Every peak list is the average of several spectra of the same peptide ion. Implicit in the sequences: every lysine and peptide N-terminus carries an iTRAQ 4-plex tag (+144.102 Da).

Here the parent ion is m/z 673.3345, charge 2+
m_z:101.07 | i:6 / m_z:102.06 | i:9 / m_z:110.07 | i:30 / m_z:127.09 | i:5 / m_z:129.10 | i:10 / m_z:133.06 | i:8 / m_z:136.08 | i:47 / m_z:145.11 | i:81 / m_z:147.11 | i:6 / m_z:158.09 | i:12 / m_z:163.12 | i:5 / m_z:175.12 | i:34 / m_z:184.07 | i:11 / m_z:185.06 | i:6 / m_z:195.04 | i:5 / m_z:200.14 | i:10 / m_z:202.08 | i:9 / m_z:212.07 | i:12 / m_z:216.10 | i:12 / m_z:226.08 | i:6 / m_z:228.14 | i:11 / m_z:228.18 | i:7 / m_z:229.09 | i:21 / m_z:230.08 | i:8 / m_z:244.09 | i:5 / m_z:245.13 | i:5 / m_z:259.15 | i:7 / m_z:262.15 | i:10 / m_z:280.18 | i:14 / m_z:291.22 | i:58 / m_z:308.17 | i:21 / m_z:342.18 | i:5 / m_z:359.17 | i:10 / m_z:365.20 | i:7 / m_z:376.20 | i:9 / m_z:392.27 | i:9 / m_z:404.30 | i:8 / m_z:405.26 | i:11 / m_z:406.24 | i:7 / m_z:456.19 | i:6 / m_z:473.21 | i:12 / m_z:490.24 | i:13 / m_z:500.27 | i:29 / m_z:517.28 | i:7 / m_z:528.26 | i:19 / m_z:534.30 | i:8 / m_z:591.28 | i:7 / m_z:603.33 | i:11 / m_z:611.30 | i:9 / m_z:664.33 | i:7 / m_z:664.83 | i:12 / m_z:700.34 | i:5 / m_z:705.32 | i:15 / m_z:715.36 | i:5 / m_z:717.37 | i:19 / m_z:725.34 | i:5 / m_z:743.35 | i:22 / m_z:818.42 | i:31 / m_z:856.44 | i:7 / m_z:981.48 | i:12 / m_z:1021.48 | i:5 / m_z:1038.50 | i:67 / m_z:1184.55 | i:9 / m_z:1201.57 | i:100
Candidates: {"YGYTNINNSR": "confident, 99%"}
Calculated mass: 1344.6544 Da
Explained intensity: 62%
Matched peaks: {"immonium Y": 136.08, "intact tag": 145.11, "y1-NH3": 158.09, "y1": 175.12, "int NS-H2O": 184.07, "int NI-CO": 200.14, "int NS": 202.08, "int TN": 216.10, "int NI": 228.14, "int NN": 229.09, "y2-NH3": 245.13, "y2": 262.15, "a1": 280.18, "b1": 308.17, "int NIN": 342.18, "y3-NH3": 359.17, "b2": 365.20, "y3": 376.20, "y4-NH3": 473.21, "y4": 490.24, "a3": 500.27, "b3": 528.26, "y5": 603.33, "b4-H2O": 611.30, "prec-H2O++": 664.33, "prec-NH3++": 664.83, "y6-NH3": 700.34, "a5": 715.36, "y6": 717.37, "b5-H2O": 725.34, "b5": 743.35, "y7": 818.42, "b6": 856.44, "y8": 981.48, "y9-NH3": 1021.48, "y9": 1038.50}

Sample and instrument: This sample is of Plasmodium falciparum origin. The experiment used HCD for fragmentation.